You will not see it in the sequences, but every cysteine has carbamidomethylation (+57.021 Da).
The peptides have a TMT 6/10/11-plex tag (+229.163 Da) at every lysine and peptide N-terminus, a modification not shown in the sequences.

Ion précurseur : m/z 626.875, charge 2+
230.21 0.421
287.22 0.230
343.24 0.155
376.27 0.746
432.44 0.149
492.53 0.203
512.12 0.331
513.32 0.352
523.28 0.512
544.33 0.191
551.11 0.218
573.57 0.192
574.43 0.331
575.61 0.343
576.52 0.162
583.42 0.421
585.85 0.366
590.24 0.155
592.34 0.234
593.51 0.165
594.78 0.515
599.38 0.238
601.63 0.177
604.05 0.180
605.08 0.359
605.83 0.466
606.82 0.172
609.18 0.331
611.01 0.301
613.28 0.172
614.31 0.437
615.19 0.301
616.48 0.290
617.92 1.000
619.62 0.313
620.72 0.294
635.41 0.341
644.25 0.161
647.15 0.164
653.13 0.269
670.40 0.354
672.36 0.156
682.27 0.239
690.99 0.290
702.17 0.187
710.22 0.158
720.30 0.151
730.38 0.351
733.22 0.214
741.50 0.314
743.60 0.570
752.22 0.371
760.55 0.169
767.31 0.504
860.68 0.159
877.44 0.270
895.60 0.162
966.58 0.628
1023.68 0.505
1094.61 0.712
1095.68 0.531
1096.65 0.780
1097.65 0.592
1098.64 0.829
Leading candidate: GPQAFFK - 0.95
Mods: only the fixed ones
Elemental formula: C55[13C]8H95N11[15N]2O13
Calculated mass: 1251.7381 Da
Explained intensity: 22%
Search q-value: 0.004
Source protein: Mitochondrial dicarboxylate carrier (Slc25a10, O89035)
Observed mass: 1251.735 Da
Peptide ends: one end was not made by the enzyme
Order taken from the database: P2-Q3
Labelled peaks: [(376.27, "y1 +K"), (523.28, "y2 +F"), (670.40, "y3 +F"), (741.50, "y4 +A"), (966.58, "y6 +PQ"), (287.22, "b1 +G"), (583.42, "b4 +PQA"), (730.38, "b5 +F"), (877.44, "b6 +F"), (617.92, "precursor-H2O^2")]

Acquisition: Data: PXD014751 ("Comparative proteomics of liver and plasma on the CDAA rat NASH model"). Sample origin: Rattus norvegicus. Sample conditions: strain: Han Wistar (RjHan:WI); time: 12 weeks on diet; diet: CDAA and CSAA animals mixed in one TMT plex. Peptides were produced with trypsin as the protease. The fragmentation method was CID, and the measurements were made on Orbitrap Fusion Lumos. Fragment m/z values are accurate only to about 0.5.